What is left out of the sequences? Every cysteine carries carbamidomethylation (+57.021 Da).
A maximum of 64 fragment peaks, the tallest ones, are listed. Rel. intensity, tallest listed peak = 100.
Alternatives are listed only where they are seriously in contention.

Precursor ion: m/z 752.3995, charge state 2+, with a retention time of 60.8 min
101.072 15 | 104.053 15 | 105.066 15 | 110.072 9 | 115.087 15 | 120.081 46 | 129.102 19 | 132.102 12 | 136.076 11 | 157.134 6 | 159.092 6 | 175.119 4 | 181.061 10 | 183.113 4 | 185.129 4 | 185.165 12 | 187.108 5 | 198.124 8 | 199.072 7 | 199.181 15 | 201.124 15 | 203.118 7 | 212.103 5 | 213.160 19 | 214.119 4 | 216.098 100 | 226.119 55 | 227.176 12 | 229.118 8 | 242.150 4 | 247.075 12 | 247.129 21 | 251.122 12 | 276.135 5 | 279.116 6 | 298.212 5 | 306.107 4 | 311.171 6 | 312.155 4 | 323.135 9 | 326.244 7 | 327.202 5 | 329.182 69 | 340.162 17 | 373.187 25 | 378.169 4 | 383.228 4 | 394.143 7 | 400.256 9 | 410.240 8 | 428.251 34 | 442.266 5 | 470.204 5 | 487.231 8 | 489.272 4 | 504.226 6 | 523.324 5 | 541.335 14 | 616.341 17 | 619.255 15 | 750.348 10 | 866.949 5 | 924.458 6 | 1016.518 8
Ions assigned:
- imm Q, 101.072
- imm M, 104.053
- imm F, 120.081
- y(1), 132.102
- int LV-CO, 185.165
- int PQ-CO, 198.124
- b(2)-NH3, 199.072
- int NP, 212.103
- int LV, 213.160
- int VN, 214.119
- b(2), 216.098
- int PQ, 226.119
- y(2)-H2O, 229.118
- int QL, 242.150
- int MD, 247.075
- y(2), 247.129
- int FM-CO, 251.122
- int QF, 276.135
- int FM, 279.116
- b(3)-H2O, 311.171
- b(3)-NH3, 312.155
- int LVI, 326.244
- int IVN, 327.202
- b(3), 329.182
- int NPQ, 340.162
- int PQF, 373.187
- y(3), 378.169
- int FMD, 394.143
- a(4), 400.256
- b(4)-H2O, 410.240
- b(4), 428.251
- int NPQF, 487.231
- int PQFM, 504.226
- b(5)-H2O, 523.324
- b(5), 541.335
- int PQFMD, 619.255
- y(6), 750.348
Candidates: {"SQLVIVNPQFMDL": "99%"}
Mods: none; Chemical formula: C68H110N16O20S; Matched intensity: 73%; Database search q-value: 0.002; Observed mass: 1502.784 Da; Specificity: one end was not made by the enzyme

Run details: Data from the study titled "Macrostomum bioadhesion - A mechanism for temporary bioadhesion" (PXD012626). The sample was prepared from Macrostomum lignano. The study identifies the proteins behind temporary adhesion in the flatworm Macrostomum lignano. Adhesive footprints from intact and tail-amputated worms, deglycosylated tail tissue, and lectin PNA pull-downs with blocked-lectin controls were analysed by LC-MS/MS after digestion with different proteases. Conditions of this sample: strain: DV1. Digestion of the proteins employed trypsin. Instrument: Q Exactive; fragmentation: HCD.